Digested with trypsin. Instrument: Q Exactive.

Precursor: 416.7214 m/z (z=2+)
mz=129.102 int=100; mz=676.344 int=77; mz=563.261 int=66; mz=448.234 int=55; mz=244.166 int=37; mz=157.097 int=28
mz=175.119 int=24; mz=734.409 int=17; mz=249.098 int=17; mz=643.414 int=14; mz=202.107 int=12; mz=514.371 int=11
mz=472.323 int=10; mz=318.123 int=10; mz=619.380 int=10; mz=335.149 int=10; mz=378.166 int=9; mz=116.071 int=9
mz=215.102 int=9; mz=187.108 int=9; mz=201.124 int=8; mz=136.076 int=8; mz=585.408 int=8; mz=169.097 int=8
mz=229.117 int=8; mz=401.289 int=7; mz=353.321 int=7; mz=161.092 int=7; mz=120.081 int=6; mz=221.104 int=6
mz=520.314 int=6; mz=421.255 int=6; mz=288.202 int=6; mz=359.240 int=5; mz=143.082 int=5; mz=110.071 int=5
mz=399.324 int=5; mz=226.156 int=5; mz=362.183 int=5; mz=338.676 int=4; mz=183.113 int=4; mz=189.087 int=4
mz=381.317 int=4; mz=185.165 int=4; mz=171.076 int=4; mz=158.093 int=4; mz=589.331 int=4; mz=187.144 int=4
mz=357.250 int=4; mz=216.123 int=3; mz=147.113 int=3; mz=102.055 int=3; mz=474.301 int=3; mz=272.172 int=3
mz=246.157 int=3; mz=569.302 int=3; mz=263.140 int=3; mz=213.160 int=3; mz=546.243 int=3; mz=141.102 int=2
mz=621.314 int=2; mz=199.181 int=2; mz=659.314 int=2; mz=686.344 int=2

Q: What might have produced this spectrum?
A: GVLDIC(+57.02)R 0.98

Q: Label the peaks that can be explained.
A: 129.102 is a2, 157.097 is b2, 158.093 is y1-NH3, 175.119 is y1, 185.165 is int VL-CO, 201.124 is int LD-CO, 213.160 is int VL, 229.117 is int LD, 318.123 is y2-NH3, 335.149 is y2, 338.676 is y5++, 448.234 is y3, 563.261 is y4, 659.314 is y5-NH3, 676.344 is y5